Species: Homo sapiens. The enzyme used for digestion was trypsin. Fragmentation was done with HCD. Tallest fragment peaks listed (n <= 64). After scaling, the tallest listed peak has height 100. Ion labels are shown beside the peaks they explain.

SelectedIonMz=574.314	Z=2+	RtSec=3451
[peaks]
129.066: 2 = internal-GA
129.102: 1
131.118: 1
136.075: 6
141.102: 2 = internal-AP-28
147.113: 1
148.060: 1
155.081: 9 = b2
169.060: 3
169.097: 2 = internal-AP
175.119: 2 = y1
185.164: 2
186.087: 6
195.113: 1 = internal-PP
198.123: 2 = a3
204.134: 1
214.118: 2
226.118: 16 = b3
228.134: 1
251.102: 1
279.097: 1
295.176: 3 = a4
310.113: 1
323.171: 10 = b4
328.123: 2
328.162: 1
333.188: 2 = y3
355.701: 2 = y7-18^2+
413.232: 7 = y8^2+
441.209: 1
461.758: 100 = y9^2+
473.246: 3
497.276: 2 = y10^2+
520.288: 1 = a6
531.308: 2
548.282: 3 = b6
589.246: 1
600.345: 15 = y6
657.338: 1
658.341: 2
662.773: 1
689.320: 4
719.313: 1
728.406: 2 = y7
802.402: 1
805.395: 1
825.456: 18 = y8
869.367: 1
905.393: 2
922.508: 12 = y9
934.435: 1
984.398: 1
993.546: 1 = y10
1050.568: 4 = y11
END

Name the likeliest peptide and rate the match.
- PGAPPQPAVSAR: 0.99

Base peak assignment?
The ion y9^2+ accounts for m/z 461.758: the last 9 residues (PPQPAVSAR), charge 2+.

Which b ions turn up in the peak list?
b2, b3, b4 and b6.

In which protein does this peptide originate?
Uncharacterized protein C1orf122 (C1orf122, Q6ZSJ8), residues 85 to 96.

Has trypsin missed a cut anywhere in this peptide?
No, none.